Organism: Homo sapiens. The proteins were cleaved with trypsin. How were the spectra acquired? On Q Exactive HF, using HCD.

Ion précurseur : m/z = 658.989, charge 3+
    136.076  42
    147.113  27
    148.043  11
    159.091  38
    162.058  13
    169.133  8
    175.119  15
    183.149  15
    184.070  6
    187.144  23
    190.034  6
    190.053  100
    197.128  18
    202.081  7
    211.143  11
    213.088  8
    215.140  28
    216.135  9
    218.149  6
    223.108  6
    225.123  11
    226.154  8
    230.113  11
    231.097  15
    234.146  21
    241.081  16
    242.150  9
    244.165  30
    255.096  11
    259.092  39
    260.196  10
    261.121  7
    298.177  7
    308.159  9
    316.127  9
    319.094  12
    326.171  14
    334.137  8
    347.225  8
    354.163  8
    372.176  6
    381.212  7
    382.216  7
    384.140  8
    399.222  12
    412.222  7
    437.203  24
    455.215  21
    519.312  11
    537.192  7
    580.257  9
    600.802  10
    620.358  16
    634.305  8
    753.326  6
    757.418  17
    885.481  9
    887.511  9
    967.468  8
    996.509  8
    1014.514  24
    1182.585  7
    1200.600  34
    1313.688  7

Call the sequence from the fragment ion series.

Precursor neutral mass is 1973.945 Da (m/z 658.989, charge state 3+).

We read the y series from the C-terminus, starting from water plus a proton (19.018):
y1 147.113: +128.095 = K
y2 234.146: +87.033 = S
y3 347.225: +113.079 = L/I
y5 519.312: +172.087 = a gap that may be A + T (this step gives no order)
y6 620.358: +101.046 = T
y7 757.418: +137.060 = H
y8 885.481: +128.063 = Q
y9 1014.514: +129.033 = E
y10 1200.600: +186.086 = W
y11 1313.688: +113.088 = L/I
From the final y ion to the whole peptide (MH+): 661.26 = an unread stretch

b series from the N-terminal end, starting value H+ (1.007):
b1 190.053: +189.046 = M(+15.99) with the terminal +42.01
b2 319.094: +129.041 = E

Between the cleavages of b 319.094 and y 1313.688, by the precursor mass: 343.18 = an unread stretch

Putting the steps together: [Acetyl]-M[Oxidation]E[343.18 Da]LWEQHT[172.087 Da]LSK. This is not a full sequence. L = Leu or Ile.

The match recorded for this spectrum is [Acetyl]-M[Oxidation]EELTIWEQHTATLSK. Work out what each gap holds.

343.18 Da is ELT, whose residues add up to 343.174.
172.087 Da is AT, whose residues add up to 172.085.
The whole peptide comes to 1973.940 Da, against 1973.945 measured.

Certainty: 0.99
What each peak is: 147.113 [y1], 159.091 [immonium W], 162.058 [a1], 190.053 [b1], 216.135 [y2-H2O], 234.146 [y2], 255.096 [b2-CH4SO], 319.094 [b2], 347.225 [y3], 354.163 [int(EEL-H2O)], 372.176 [int(EEL)], 384.140 [b3-CH4SO], 519.312 [y5], 600.802 [y10++], 620.358 [y6], 757.418 [y7], 885.481 [y8], 996.509 [y9-H2O], 1014.514 [y9], 1182.585 [y10-H2O], 1200.600 [y10], 1313.688 [y11]